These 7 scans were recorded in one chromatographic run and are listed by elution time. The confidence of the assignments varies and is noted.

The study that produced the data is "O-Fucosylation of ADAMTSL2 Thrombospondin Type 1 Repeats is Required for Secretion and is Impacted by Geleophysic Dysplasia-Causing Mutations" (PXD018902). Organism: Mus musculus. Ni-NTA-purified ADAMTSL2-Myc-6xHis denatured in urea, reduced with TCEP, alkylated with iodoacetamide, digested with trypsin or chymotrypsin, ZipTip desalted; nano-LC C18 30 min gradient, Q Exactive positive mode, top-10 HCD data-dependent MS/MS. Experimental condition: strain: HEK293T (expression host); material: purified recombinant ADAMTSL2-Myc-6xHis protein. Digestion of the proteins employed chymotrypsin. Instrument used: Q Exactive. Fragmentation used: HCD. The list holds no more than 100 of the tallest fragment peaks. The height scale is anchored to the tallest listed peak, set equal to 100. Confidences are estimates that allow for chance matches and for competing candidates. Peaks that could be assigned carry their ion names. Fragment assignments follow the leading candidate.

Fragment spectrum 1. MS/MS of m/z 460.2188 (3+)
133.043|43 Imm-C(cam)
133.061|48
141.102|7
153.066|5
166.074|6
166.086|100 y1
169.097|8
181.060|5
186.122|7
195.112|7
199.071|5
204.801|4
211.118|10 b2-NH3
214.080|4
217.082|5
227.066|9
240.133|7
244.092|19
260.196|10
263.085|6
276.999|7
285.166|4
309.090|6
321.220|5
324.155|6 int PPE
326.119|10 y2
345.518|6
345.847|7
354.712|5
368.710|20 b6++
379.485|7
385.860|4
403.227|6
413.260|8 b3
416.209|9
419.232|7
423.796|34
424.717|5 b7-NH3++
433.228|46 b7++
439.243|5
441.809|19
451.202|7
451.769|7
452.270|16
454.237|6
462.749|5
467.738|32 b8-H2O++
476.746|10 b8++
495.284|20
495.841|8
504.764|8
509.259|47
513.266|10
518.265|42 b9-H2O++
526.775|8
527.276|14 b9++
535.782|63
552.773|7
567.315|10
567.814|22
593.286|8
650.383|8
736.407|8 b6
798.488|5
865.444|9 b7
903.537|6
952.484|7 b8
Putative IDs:
  ARK[Carbamidomethyl]PPEESTC[Carbamidomethyl]F | weak, 50%
  [Carbamidomethyl]-ARKPPEESTC[Carbamidomethyl]F | very weak, 15%
Too few site-determining ions to place the modification firmly.

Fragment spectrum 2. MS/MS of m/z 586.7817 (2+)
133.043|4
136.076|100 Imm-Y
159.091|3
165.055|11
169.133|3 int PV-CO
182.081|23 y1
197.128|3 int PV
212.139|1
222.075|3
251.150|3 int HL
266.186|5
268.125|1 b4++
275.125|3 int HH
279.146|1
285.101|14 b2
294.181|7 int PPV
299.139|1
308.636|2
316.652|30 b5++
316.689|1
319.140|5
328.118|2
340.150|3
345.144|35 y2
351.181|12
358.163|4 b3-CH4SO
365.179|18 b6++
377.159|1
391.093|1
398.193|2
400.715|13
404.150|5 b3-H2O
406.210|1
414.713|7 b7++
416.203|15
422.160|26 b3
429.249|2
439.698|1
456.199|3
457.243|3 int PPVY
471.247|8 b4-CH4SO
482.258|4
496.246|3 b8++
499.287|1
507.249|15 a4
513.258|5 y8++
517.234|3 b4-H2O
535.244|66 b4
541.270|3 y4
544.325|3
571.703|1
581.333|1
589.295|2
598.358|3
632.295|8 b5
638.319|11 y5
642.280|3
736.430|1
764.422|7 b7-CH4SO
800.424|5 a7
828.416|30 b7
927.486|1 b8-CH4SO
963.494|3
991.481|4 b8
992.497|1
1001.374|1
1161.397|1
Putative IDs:
  M[Oxidation]HHLPPVYY | very strong, 98%
Precursor mass error: +0.3 ppm | Source protein: ADAMTS-like protein 2 (Adamtsl2, Q7TSK7) | Protein's organism: Mus musculus

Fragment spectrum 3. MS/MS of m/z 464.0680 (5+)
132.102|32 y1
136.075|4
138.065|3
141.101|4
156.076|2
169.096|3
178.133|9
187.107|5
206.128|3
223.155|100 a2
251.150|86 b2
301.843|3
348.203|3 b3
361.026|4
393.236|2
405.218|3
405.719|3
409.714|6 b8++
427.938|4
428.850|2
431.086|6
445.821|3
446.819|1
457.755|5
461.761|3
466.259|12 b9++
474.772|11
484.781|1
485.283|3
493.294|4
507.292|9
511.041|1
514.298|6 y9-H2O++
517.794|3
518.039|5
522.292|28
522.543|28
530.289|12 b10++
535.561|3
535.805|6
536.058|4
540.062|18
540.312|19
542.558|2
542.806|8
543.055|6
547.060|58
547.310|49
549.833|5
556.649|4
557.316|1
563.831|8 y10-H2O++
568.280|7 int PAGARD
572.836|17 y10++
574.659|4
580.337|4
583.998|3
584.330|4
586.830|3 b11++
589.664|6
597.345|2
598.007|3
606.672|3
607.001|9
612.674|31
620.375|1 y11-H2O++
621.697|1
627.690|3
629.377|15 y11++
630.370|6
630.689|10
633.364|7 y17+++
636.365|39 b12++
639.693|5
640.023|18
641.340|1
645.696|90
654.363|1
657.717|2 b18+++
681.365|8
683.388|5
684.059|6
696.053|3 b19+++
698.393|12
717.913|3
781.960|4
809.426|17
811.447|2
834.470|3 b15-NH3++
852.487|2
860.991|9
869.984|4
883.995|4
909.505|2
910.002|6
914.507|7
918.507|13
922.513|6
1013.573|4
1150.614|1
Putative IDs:
  HIPAGARDIQIVERKKSADVL | very strong, 99%
Precursor mass error: -1.6 ppm | Source protein: ADAMTS-like protein 2 (Adamtsl2, Q7TSK7) | Protein's organism: Mus musculus

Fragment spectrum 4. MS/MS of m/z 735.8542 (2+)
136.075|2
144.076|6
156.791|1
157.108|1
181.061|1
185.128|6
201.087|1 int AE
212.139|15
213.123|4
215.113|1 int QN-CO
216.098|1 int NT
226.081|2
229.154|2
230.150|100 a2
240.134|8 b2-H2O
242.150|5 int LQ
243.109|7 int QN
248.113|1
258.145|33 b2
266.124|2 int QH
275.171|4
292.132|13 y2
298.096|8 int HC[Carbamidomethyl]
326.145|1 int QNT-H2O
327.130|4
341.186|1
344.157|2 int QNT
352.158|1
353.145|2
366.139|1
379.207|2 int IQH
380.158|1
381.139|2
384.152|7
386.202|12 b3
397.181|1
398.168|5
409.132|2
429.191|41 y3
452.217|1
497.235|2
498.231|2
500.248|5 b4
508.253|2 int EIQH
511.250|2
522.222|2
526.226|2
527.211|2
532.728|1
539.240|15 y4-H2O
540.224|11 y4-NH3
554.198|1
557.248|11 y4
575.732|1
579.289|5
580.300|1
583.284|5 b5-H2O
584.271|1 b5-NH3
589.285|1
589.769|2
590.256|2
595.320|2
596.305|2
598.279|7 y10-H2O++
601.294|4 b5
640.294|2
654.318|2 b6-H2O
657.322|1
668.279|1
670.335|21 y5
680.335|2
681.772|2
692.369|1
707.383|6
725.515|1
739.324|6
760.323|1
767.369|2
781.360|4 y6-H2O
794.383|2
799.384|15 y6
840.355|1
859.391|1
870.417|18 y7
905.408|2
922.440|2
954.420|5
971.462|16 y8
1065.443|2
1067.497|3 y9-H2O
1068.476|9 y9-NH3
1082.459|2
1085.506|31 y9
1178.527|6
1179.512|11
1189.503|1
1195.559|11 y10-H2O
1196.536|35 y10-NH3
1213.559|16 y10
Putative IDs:
  [Carbamidomethyl]-SLQNTAEIQHC[Carbamidomethyl]L | moderate, 70%

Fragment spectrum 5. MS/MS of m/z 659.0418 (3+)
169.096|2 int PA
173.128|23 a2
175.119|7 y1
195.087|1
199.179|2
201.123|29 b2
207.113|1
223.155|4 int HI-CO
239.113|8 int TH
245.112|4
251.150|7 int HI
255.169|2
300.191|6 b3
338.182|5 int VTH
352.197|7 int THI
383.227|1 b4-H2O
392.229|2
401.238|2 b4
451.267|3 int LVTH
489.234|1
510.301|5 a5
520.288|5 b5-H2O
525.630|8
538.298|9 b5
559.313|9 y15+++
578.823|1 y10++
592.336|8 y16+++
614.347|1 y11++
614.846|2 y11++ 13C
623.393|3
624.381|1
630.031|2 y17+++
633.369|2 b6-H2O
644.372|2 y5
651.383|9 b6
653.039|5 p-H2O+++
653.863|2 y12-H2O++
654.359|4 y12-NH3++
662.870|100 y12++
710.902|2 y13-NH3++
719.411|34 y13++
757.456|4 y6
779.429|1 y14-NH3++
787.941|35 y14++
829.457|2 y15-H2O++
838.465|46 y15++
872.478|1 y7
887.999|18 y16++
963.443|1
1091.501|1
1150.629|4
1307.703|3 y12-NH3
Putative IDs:
  SLVTHIPAGARDIQIVER | very strong, 99%
Precursor mass error: +1.3 ppm | Source protein: ADAMTS-like protein 2 (Adamtsl2, Q7TSK7) | Protein's organism: Mus musculus

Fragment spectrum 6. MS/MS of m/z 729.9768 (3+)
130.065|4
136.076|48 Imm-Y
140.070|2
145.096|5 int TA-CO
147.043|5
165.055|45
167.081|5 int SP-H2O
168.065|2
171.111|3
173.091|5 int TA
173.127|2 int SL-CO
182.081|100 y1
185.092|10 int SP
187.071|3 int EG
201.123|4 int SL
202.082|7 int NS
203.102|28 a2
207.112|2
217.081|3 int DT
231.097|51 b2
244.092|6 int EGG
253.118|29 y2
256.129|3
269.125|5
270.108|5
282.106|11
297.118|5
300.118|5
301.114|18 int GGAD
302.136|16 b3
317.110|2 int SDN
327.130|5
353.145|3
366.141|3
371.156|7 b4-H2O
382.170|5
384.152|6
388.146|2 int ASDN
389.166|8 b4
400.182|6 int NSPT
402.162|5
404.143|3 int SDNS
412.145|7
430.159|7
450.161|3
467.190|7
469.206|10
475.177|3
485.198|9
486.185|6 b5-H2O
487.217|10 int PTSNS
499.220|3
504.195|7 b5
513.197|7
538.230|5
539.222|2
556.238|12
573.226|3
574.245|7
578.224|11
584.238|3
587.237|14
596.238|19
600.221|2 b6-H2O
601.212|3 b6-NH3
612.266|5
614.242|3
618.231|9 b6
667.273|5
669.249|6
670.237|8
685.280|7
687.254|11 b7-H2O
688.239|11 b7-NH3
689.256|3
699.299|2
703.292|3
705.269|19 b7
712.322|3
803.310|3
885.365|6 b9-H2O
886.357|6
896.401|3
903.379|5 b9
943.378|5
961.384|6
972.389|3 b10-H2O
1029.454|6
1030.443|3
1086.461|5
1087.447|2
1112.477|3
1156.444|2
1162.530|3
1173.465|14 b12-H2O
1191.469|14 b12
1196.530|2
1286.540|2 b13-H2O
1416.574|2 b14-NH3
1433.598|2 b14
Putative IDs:
  TEASDNSPTSNSLEGGADTTAY | very strong, 99%
Precursor mass error: -0.1 ppm | Source protein: ADAMTS-like protein 2 (Adamtsl2, Q7TSK7) | Protein's organism: Mus musculus

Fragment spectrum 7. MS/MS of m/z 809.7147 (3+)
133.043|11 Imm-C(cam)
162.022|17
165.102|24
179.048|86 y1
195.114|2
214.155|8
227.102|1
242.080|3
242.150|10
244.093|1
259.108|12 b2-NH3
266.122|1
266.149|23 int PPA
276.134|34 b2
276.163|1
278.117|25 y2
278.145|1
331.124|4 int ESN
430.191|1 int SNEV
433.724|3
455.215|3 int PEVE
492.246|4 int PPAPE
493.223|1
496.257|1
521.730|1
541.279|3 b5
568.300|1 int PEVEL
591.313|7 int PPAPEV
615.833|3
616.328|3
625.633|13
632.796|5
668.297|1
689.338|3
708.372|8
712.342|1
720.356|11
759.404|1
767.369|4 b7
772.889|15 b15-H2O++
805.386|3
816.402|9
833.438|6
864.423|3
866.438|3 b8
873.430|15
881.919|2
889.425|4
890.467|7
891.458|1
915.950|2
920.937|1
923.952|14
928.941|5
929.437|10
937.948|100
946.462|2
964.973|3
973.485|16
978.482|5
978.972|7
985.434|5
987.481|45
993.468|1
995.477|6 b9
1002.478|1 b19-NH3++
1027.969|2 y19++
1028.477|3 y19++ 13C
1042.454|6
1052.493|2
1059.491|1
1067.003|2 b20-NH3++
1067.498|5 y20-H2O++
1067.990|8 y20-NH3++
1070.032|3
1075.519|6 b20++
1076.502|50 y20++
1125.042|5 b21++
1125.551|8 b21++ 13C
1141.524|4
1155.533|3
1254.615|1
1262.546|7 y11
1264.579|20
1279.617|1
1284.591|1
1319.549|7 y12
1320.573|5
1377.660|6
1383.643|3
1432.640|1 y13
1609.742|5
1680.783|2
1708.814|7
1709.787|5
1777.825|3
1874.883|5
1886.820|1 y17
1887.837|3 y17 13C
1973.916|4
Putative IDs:
  FQPPAPEVELGPSRGQESNEVC[Carbamidomethyl] | strong, 90%
Precursor mass error: +2.1 ppm | Source protein: ADAMTS-like protein 2 (Adamtsl2, Q7TSK7) | Protein's organism: Mus musculus